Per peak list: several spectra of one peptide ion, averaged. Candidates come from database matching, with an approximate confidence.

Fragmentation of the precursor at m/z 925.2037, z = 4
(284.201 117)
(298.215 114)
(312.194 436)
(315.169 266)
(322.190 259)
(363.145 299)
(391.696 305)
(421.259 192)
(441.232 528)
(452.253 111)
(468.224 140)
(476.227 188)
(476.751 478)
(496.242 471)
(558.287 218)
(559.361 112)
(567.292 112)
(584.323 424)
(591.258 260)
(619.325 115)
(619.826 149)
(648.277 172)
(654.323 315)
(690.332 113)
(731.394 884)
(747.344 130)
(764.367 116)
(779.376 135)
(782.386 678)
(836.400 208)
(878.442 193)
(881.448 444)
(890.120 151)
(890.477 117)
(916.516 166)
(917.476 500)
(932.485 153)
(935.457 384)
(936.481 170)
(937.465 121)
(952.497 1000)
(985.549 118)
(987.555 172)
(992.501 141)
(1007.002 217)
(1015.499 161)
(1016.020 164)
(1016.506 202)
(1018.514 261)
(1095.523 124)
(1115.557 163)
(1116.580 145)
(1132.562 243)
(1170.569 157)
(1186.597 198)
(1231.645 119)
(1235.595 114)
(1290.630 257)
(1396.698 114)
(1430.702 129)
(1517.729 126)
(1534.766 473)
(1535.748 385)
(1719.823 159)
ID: RVGM(+15.99)TQQQVAYALGTPLMSDPFGTNTWFYVFR
Estimated confidence: 85%
Molecular formula: C169H249N43O47S2
Monoisotopic mass: 3696.7857 Da
Taxon: Escherichia coli
Order not fixed by the main ion series: R1-A10, Y11-D20, P21-F22, G23-T24, F31-R32
Peak annotations: [(312.194, "internal TPL"), (322.190, "y2"), (421.259, "y3"), (558.287, "b10++"), (567.292, "y4-NH3"), (584.323, "y4"), (731.394, "y5"), (917.476, "y6"), (1016.020, "b19-H2O++"), (1016.506, "b19-NH3++"), (1018.514, "y7"), (1115.557, "b10"), (1132.562, "y8"), (1290.630, "y10"), (1517.729, "y12-NH3"), (1534.766, "y12"), (1535.748, "y12 isotope"), (1719.823, "y14-NH3")]

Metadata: Sample from Escherichia coli. How were the ions fragmented? By HCD.